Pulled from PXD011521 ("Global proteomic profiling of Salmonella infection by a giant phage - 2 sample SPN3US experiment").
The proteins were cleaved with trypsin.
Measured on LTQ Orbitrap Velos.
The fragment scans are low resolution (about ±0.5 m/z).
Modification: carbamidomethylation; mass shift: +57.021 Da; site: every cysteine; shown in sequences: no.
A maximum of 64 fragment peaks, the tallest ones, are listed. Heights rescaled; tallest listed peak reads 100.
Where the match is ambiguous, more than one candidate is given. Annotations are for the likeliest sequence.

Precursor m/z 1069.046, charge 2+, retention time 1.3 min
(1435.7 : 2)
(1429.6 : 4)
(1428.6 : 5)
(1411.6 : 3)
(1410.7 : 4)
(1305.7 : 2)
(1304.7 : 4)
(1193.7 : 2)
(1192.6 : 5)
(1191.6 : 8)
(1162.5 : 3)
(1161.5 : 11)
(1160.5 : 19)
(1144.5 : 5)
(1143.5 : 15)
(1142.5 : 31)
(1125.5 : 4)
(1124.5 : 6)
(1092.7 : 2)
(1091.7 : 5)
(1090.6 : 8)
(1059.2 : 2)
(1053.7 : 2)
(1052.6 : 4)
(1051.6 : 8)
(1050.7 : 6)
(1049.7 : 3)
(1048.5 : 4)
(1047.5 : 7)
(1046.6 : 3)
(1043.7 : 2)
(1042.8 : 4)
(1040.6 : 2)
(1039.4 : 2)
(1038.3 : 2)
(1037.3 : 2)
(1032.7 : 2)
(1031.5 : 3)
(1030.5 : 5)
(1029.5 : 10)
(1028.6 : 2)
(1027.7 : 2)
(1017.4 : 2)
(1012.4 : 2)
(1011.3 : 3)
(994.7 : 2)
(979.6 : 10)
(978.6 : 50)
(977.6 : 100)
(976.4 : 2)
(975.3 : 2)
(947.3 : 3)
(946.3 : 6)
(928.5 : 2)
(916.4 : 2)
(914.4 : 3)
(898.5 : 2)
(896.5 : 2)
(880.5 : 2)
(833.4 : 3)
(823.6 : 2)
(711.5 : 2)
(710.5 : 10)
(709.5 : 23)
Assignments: y(6) 709.5, y(8) 880.5, y(9) 977.6, y(10) 1090.6, y(11) 1191.6, y(12) 1304.7, b(8) 833.4, b(9) 946.3, b(10) 1047.5, b(11) 1160.5, b(14) 1428.6, b(10)-H2O 1029.5, b(11)-H2O 1142.5, b(14)-H2O 1410.7, y(6) iso1 710.5, b(9) iso1 947.3, y(9) iso1 978.6, b(10)-H2O iso1 1030.5, b(10) iso1 1048.5, y(10) iso1 1091.7, b(11)-H2O iso1 1143.5, b(11) iso1 1161.5, y(11) iso1 1192.6, y(12) iso1 1305.7, b(14) iso1 1429.6
Top candidate: LDSEGAEMLTIPGNPPNLLR (prob. 0.90)
Modified residues: none; Chemical formula: C92H153N25O31S; Monoisotopic mass: 2136.0885 Da; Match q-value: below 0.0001